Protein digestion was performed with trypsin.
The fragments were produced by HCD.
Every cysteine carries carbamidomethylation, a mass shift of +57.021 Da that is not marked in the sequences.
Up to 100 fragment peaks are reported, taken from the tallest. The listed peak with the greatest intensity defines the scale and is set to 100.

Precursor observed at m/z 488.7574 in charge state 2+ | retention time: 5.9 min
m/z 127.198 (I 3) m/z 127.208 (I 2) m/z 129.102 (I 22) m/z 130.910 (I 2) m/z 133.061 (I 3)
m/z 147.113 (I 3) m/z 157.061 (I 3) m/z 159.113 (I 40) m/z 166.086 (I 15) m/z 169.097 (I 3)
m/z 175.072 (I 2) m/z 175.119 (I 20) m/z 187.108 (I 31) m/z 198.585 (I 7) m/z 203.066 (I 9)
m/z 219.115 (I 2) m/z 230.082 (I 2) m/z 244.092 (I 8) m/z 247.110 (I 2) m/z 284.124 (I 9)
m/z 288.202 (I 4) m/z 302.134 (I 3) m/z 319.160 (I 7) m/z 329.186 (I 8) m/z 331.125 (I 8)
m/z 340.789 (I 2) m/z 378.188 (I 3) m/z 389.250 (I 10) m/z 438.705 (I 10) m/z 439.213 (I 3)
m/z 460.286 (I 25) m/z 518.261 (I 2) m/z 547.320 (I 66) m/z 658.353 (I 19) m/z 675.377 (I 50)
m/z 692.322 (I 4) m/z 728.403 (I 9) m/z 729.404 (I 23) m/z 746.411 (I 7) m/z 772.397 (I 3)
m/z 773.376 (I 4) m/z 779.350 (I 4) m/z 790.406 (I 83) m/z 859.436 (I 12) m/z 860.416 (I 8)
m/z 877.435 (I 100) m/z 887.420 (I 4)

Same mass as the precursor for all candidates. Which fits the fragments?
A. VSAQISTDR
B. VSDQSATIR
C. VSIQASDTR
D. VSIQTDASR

VSDQSATIR, listed as B.

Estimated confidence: confident, 99%
Matched peaks: 159.11 -> a2; 169.10 -> b2-18; 175.07 -> internal-SD-28; 175.12 -> y1; 187.11 -> b2; 203.07 -> internal-SD; 244.09 -> internal-DQ; 284.12 -> b3-18; 288.20 -> y2; 302.13 -> b3; 329.19 -> y6-18^2; 331.13 -> internal-SDQ; 389.25 -> y3; 460.29 -> y4; 547.32 -> y5; 658.35 -> y6-17; 675.38 -> y6; 772.40 -> y7-18; 773.38 -> y7-17; 790.41 -> y7; 860.42 -> y8-17; 877.44 -> y8